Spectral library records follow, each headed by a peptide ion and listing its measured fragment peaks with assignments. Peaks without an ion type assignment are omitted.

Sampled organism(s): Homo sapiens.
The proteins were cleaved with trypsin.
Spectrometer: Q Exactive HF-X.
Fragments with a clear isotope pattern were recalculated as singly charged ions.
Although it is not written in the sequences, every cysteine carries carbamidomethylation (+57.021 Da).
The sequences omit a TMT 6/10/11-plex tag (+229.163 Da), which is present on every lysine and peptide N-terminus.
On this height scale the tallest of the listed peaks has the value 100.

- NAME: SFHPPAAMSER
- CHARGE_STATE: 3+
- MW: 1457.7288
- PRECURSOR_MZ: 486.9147
             #             mz  intensity (%)     annotation
===========================================================
             1        102.055             25     immonium E
             2        110.072             33     immonium H
             3        112.087             31 immonium R-NH3
             4        120.081             18     immonium F
             5        157.109              7         y1-H2O
             6        158.093             13         y1-NH3
             7        175.119             75             y1
             8        230.171            100        tag ion
             9        240.135              6       int(PAA)
            10        286.152              9         y2-H2O
            11        317.203             17             b1
            12        436.277              9             a2
            13        464.272             19             b2
            14        573.336             12             a3
            15        593.274              8             y5
            16        601.331              8             b3
            17        664.310              9             y6
            18        761.364             28             y7
$$$$
Conf.: confident

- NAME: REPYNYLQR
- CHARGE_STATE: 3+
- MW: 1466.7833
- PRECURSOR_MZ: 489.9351
             #             mz  intensity (%)     annotation
===========================================================
             1        101.071              6     immonium Q
             2        102.055             11     immonium E
             3        112.087             15 immonium R-NH3
             4        136.076             38     immonium Y
             5        158.093             19         y1-NH3
             6        175.119             69             y1
             7        193.640             12           b1^2
             8        230.171            100        tag ion
             9        258.161              8           b2^2
            10        286.152              7         y2-NH3
            11        303.178              9             y2
            12        416.263             11             y3
            13        498.288             36         b2-NH3
            14        579.326             12             y4
            15        693.368             15             y5
            16        861.479              8             a5
            17        889.475             39             b5
            18        953.486             12             y7
            19       1024.543             32             a6
            20       1052.535             19             b6
            21       1293.672              6             b8
$$$$
Conf.: confident

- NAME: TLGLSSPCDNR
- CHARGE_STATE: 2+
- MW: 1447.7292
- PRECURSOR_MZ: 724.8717
             #             mz  intensity (%)     annotation
===========================================================
             1        112.087              8 immonium R-NH3
             2        133.043              5 immonium C(cam)
             3        158.093             10         y1-NH3
             4        175.119             42             y1
             5        185.093              4        int(SP)
             6        230.096              3     int(PC-CO)
             7        230.171             63        tag ion
             8        258.091              6        int(PC)
             9        272.136             19         y2-NH3
            10        289.163            100             y2
            11        303.224             13             a1
            12        331.219             27             b1
            13        373.118              9       int(PCD)
            14        416.308              6             a2
            15        444.303             12             b2
            16        487.162              4      int(PCDN)
            17        501.324             22             b3
            18        586.413              6             a4
            19        614.409             15             b4
            20        644.247             10         y5-NH3
            21        661.273              8             y5
            22        683.431              5         b5-H2O
            23        701.441             16             b5
            24        748.307              4             y6
            25        760.478              6             a6
            26        770.463              7         b6-H2O
            27        788.474             16             b6
            28        835.339              8             y7
            29       1005.445             14             y9
            30       1118.529             12            y10
            31       1160.586             12             b9
            32       1448.739             98           prec
$$$$
Conf.: confident

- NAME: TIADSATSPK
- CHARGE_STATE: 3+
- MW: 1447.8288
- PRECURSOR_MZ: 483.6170
             #             mz  intensity (%)     annotation
===========================================================
             1        230.171            100        tag ion
             2        237.168             18           y2^2
             3        331.218              9             b1
             4        376.276             56             y1
             5        444.303             14             b2
             6        473.329             49             y2
             7        515.340             11             b3
             8        560.362              8             y3
             9        630.367             34             b4
            10        699.389             10         b5-H2O
            11        717.400             17             b5
            12        788.437              6             b6
            13        871.474              3         b7-H2O
$$$$
Conf.: confident

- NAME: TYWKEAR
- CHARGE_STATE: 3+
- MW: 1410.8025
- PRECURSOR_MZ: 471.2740
             #             mz  intensity (%)     annotation
===========================================================
             1        112.087              7 immonium R-NH3
             2        136.076             10     immonium Y
             3        158.093             18         y1-NH3
             4        159.092             12     immonium W
             5        175.119             64             y1
             6        229.130              6         y2-NH3
             7        230.171            100        tag ion
             8        246.157             44             y2
             9        331.219              9             b1
            10        494.282             14             b2
            11        680.363              6             b3
            12       1009.626              8             a4
            13       1037.621             18             b4
            14       1081.604              8             y6
            15       1138.669             17             a5
            16       1166.663             22             b5
            17       1411.812             43           prec
$$$$
Conf.: confident